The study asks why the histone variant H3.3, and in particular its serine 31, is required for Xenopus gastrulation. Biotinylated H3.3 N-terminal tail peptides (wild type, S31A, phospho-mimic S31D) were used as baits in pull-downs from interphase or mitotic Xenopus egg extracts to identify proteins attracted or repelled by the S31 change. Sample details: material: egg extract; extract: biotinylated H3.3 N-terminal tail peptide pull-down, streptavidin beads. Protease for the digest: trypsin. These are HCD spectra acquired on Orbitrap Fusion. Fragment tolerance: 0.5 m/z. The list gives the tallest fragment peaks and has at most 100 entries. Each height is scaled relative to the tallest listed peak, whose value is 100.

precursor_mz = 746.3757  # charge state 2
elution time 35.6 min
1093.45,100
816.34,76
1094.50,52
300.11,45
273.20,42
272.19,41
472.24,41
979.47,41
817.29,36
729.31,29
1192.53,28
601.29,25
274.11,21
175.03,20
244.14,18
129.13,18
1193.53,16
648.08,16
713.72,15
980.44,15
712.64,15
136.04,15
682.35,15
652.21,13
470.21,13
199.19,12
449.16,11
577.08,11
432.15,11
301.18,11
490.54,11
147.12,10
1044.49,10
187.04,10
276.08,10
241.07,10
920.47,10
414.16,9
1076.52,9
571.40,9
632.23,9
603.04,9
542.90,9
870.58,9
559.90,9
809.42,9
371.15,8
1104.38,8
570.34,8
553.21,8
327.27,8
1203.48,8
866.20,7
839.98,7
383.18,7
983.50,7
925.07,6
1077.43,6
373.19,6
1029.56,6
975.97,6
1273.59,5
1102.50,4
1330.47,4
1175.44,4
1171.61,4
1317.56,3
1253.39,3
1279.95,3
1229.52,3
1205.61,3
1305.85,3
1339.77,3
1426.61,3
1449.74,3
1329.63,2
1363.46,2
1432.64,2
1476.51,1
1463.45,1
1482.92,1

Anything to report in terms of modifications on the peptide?
No, none to report.

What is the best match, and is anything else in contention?
ADIVNYSQEPVTR
Reliability: very strong, 99%

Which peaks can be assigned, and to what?
immonium Y 136.04
y1 175.03
b2 187.04
a3 272.19
y2 276.08
b3 300.11
a4 371.15
y4 472.24
y5 601.29
y6 729.31
y7 816.34
y7 isotope 817.29
y8 979.47
y8 isotope 980.44
y9-NH3 1076.52
y9-NH3 isotope 1077.43
y9 1093.45
y9 isotope 1094.50
y10-NH3 1175.44
y10 1192.53
y10 isotope 1193.53
b12 1317.56

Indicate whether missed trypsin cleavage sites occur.
No.

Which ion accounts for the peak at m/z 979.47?
Assignment for m/z 979.47: y8, i.e. the last 8 residues (YSQEPVTR), charge 1+.

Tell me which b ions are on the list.
b2, b3 and b12.

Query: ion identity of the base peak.
Assignment for m/z 1093.45: y9, i.e. the last 9 residues (NYSQEPVTR), charge 1+.